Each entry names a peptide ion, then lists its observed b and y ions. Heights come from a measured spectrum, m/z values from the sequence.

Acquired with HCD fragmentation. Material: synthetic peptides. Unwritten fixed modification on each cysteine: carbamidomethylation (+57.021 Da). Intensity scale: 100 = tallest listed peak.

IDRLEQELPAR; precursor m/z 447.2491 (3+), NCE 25
172.108: 12.0 y3^2
175.119: 8.0 y1
228.650: 3.0 y4^2
229.118: 2.0 b2
246.156: 3.0 y2
314.177: 3.0 b5^2
343.209: 100.0 y3
378.206: 8.0 b6^2
385.219: 3.0 b3
442.727: 16.0 b7^2
456.293: 20.0 y4
498.303: 2.0 b4
499.269: 2.0 b8^2
547.796: 3.0 b9^2
556.315: 6.0 y9^2
585.336: 15.0 y5
613.828: 31.0 y10^2
627.346: 12.0 b5
713.394: 3.0 y6
755.405: 8.0 b6
884.447: 26.0 b7
997.531: 2.0 b8

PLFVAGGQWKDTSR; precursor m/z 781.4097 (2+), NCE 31
175.119: 7.0 y1
211.144: 65.0 b2
262.151: 2.0 y2
358.213: 67.0 b3
363.199: 25.0 y3
457.281: 16.0 b4
478.226: 10.0 y4
489.244: 1.0 y8^2
517.754: 4.0 y9^2
528.318: 9.0 b5
553.273: 20.0 y10^2
585.340: 1.0 b6
602.807: 15.0 y11^2
606.321: 8.0 y5
642.361: 1.0 b7
676.341: 47.0 y12^2
732.883: 15.0 y13^2
770.420: 3.0 b8
792.400: 13.0 y6
920.458: 6.0 y7
977.480: 18.0 y8
1034.501: 75.0 y9
1105.538: 100.0 y10
1199.621: 5.0 b11
1204.607: 41.0 y11
1351.675: 28.0 y12
1464.759: 4.0 y13

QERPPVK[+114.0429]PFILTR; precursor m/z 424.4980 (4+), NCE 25
175.119: 6.0 y1
195.129: 5.0 y3^2
251.671: 2.0 y4^2
276.167: 28.0 y2
373.732: 8.0 y6^2
389.251: 100.0 y3
398.552: 3.0 b9^3
414.210: 3.0 b3
475.264: 1.0 b7^2
494.801: 6.0 y7^2
502.335: 30.0 y4
592.861: 2.0 y9^2
597.325: 6.0 b9^2
649.403: 6.0 y5
653.867: 4.0 b10^2
707.383: 15.0 b6
746.456: 15.0 y6
949.521: 2.0 b7

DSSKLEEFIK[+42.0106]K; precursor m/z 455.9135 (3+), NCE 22
147.113: 16.0 y1
203.066: 16.0 b2
215.655: 4.0 y3^2
289.189: 12.0 y4^2
317.218: 16.0 y2
330.664: 2.0 b6^2
395.185: 2.0 b7^2
430.302: 31.0 y3
531.277: 2.0 b5
538.821: 3.0 y8^2
577.371: 27.0 y4
582.337: 100.0 y9^2
625.853: 14.0 y10^2
660.320: 9.0 b6
706.413: 10.0 y5
789.362: 14.0 b7
936.431: 2.0 b8
948.540: 5.0 y7

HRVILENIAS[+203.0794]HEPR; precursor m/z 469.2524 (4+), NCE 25
175.119: 2.0 y1
253.664: 5.0 b4^2
269.640: 16.0 y4^2
272.172: 67.0 y2
294.167: 4.0 b2
310.206: 10.0 b5^2
374.727: 17.0 b6^2
393.236: 1.0 b3
401.214: 15.0 y3
431.748: 100.0 b7^2
488.290: 54.0 b8^2
506.320: 7.0 b4
523.809: 24.0 b9^2
538.273: 24.0 y4
619.404: 7.0 b5
748.446: 15.0 b6
862.489: 36.0 b7
975.573: 8.0 b8
1046.611: 5.0 b9